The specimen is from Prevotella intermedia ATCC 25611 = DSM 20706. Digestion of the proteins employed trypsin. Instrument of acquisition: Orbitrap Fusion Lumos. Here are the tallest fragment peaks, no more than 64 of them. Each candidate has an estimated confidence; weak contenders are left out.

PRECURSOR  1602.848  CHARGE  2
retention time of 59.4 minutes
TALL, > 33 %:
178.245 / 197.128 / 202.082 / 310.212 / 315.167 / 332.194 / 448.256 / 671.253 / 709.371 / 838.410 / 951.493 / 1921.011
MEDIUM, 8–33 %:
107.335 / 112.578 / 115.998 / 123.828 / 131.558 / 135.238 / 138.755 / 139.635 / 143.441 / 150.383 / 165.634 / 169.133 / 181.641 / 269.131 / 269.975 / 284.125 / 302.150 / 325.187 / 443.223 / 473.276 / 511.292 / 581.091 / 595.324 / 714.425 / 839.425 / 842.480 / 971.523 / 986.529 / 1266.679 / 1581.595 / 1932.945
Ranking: {"SNLQPVLYAGLQPGGQLTTTTIIENFPGFK": "90%"}
Elemental formula: C147H230N36O44
Calculated monoisotopic mass: 3203.6867 Da
Share of listed intensity explained: 56%
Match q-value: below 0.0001
Observed mass: 3203.681 Da
Annotated peaks: 169.133: int(PV-CO), 197.128: int(PV), 202.082: b2+, 302.150: int(FPG), 310.212: int(PVL), 315.167: b3+, 325.187: int(QPV), 443.223: b4+, 448.256: y4+, 473.276: int(PVLY), 595.324: y5+, 709.371: y6+, 838.410: y7+, 951.493: y8+, 986.529: b9+, 1266.679: y11+, 1921.011: y18+